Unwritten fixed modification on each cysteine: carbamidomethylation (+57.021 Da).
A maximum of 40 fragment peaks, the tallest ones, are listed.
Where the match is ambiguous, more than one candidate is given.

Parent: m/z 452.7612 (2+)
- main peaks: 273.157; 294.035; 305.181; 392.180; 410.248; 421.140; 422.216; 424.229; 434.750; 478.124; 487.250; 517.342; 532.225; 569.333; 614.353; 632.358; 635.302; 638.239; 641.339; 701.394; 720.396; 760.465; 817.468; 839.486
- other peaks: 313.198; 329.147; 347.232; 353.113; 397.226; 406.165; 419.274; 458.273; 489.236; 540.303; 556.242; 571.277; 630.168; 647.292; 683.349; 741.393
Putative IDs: {"SGKDVITGK": 0.98}
Modifications: none; Elemental formula: C38H69N11O14; Calculated monoisotopic mass: 903.5025 Da; Explained intensity: 41%; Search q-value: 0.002
Marked peaks: b3 at 273.16; y3 at 305.18; b5 at 487.25; y5 at 517.34; y6-H2O at 614.35; y6 at 632.36; b7 at 701.39; y7 at 760.47; y8 at 817.47

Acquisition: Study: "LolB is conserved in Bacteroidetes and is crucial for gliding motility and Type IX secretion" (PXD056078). This one is from Flavobacterium johnsoniae. Digestion: trypsin. Instrument = timsTOF Pro.